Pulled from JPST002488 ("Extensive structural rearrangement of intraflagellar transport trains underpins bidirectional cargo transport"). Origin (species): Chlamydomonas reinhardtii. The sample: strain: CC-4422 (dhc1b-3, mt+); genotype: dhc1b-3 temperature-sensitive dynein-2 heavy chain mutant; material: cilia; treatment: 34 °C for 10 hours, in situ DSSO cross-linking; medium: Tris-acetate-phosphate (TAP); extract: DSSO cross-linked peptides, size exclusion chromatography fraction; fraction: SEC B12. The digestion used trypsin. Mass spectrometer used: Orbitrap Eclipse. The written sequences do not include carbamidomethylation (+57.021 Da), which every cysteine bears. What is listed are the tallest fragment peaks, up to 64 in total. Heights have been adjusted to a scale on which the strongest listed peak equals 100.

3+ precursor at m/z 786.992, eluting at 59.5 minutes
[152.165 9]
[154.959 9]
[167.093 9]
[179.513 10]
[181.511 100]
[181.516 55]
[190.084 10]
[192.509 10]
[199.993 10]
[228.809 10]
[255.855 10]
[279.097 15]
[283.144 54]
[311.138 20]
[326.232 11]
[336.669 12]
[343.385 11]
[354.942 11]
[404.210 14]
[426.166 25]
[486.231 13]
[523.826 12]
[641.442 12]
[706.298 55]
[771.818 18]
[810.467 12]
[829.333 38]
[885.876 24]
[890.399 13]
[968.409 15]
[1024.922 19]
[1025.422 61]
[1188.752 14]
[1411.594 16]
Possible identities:
1) FYDYLDMPDCSDSNRDAFK - 90%
Modifications: only the fixed ones | Formula: C102H143N25O36S2 | Explained intensity: 36% | Bonds covered: 6 of 18 | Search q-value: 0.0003 | Protein: Uncharacterized protein (CHLRE_07g321400v5, A0A2K3DJ22) | Measured neutral mass: 2357.954 Da | Order not fixed by the main ion series: F1-Y2, P8-K19
Assignments:
283.14	a2
311.14	b2
426.17	b3
706.30	y12++
771.82	y13++
829.33	y14++
885.88	y15++
1024.92	y17++
1411.59	y12